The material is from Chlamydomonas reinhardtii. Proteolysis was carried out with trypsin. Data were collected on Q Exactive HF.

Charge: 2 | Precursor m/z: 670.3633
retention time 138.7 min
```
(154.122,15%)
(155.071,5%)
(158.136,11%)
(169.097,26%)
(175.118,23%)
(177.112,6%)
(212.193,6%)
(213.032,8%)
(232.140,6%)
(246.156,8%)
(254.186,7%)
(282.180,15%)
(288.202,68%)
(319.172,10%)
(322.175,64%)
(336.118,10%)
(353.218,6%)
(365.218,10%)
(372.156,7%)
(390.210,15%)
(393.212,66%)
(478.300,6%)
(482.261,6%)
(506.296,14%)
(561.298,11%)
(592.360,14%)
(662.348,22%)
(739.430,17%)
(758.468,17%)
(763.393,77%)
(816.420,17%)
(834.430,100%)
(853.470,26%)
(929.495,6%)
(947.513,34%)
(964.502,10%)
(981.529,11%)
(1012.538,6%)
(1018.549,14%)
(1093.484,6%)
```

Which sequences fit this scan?
[Gln->pyro-Glu]-QLPALATTSADIR, high, 99%

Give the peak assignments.
169.097 (internal-PA), 175.118 (y1), 282.180 (internal-LPA), 288.202 (y2), 322.175 (b3), 353.218 (internal-PALA), 365.218 (a4), 393.212 (b4), 478.300 (a5), 506.296 (b5), 561.298 (y5), 662.348 (y6), 763.393 (y7), 816.420 (y8-H2O), 834.430 (y8), 929.495 (y9-H2O), 947.513 (y9), 1018.549 (y10)

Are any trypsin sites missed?
No missed cleavages.

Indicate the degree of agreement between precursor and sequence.
The calculated value is m/z 670.3644, and the resulting error is -1.7 ppm.